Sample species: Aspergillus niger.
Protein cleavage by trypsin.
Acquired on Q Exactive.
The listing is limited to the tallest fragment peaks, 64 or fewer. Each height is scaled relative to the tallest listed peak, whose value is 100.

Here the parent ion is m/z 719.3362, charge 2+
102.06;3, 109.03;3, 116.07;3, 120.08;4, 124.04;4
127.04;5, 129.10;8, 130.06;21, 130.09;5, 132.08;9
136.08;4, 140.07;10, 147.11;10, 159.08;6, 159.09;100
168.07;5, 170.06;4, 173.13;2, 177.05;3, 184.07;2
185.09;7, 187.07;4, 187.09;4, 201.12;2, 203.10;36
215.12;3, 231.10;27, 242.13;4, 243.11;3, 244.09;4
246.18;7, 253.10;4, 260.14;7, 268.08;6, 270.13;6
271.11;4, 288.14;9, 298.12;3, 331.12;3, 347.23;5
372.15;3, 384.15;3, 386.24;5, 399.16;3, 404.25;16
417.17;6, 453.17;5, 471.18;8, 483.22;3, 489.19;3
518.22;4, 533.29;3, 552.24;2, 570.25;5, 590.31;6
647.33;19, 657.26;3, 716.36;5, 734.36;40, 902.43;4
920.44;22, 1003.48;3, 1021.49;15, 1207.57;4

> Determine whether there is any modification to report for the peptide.
No, there is none to report.

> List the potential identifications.
TEWTWSGGEGTVK
Reliability: confident

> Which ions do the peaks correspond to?
102.06 -> E immonium; 129.10 -> y1-18; 130.09 -> y1-17; 147.11 -> y1; 159.08 -> int(GT); 159.09 -> W immonium; 173.13 -> int(TV-28); 187.07 -> int(GE); 201.12 -> int(TV); 203.10 -> a2; 231.10 -> b2; 244.09 -> int(GGE); 246.18 -> y2; 260.14 -> int(WT-28); 288.14 -> int(WT); 331.12 -> int(SGGE); 347.23 -> y3; 386.24 -> y4-18; 399.16 -> b3-18; 404.25 -> y4; 417.17 -> b3; 518.22 -> b4; 533.29 -> y5; 590.31 -> y6; 647.33 -> y7; 716.36 -> y8-18; 734.36 -> y8; 902.43 -> y9-18; 920.44 -> y9; 1003.48 -> y10-18; 1021.49 -> y10; 1207.57 -> y11